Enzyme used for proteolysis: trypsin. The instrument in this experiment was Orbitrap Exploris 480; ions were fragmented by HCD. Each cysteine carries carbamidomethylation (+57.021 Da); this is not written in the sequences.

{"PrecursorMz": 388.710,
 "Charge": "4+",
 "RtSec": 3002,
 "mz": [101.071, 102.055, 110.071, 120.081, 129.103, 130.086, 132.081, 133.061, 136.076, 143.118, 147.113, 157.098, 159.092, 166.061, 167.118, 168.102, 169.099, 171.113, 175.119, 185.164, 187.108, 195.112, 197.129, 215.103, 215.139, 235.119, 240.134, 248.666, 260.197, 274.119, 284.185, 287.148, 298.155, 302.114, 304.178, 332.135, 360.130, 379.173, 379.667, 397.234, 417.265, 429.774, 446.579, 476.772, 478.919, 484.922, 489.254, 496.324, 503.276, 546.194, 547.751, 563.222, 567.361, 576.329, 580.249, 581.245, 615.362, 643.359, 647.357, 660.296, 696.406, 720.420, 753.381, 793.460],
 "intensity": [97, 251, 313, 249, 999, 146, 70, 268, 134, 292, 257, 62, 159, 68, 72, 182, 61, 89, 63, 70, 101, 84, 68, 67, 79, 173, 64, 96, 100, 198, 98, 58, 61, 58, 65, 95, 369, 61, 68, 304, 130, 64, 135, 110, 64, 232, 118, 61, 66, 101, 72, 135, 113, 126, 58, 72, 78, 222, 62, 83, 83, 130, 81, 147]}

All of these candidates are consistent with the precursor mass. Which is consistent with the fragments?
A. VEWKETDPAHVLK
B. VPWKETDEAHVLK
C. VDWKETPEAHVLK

Which one? C, VDWKETPEAHVLK. b and y ions matched to peaks: 7 for A, 9 for B and 13 for C.

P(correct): 99%
Annotated peaks:
ion	m/z
E immonium	102.055
H immonium	110.071
y1-H2O	129.103
y1-NH3	130.086
y1	147.113
W immonium	159.092
a2	187.108
b2	215.103
y4^2	248.666
y2	260.197
y5^2	284.185
y7^2	397.234
y11^3	446.579
y12^3	484.922
y4	496.324
y9-H2O^2	503.276
y5	567.361
y10^2	576.329
y6	696.406
y7	793.460